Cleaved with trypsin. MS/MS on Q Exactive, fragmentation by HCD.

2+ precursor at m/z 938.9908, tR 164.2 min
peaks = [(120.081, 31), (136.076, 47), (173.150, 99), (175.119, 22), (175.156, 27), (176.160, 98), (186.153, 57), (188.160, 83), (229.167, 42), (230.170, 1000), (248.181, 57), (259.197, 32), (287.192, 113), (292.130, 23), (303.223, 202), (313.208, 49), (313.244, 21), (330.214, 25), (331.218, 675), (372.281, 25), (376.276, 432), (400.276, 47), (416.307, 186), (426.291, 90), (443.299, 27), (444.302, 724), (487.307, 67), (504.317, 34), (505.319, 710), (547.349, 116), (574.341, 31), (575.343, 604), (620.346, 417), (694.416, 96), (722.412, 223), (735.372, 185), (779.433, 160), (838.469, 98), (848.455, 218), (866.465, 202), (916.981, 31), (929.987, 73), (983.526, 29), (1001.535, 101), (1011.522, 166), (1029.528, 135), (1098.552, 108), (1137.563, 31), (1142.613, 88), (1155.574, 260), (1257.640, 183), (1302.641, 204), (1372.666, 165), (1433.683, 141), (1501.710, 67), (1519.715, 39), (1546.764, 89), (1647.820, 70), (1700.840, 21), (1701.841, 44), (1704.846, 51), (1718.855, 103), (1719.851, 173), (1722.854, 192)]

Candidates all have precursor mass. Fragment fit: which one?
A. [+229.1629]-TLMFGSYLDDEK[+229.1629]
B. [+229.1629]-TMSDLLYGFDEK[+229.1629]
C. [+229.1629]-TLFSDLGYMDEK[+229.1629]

Answer: A

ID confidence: 99%
Annotated peaks:
  120.081 F immonium
  136.076 Y immonium
  230.170 tag ion
  292.130 internal-FGS
  303.223 a1+
  331.218 b1+
  376.276 y1+
  416.307 a2+
  426.291 b2-H2O+
  444.302 b2+
  487.307 y2-H2O+
  505.319 y2+
  547.349 a3+
  575.343 b3+
  620.346 y3+
  694.416 a4+
  722.412 b4+
  735.372 y4+
  779.433 b5+
  838.469 a6+
  848.455 y5+
  866.465 b6+
  929.987 parent-H2O++
  1001.535 a7+
  1011.522 y6+
  1029.528 b7+
  1098.552 y7+
  1137.563 y8-H2O+
  1142.613 b8+
  1155.574 y8+
  1257.640 b9+
  1302.641 y9+
  1372.666 b10+
  1433.683 y10+
  1501.710 b11+
  1546.764 y11+